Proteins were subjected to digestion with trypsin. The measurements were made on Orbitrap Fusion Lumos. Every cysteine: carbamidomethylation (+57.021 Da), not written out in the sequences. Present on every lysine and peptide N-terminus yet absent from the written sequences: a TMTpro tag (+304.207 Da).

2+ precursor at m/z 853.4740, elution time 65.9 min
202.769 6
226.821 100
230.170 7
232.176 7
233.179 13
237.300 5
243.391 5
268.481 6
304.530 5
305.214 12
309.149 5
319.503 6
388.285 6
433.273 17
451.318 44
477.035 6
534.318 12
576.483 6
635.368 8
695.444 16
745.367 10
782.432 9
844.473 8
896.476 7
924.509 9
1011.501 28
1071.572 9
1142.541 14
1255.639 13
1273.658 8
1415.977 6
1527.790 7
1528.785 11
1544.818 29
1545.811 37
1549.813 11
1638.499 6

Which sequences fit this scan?
QTTFNDMIK (prob. 99%)

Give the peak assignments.
y1 451.318
b6 1011.501
b1 433.273
y3 695.444
b7 1142.541
whole tag 305.214
b2 534.318
y5 924.509
b4 782.432
y6 1071.572
b3 635.368
precursor-H2O²⁺ 844.473
b5 896.476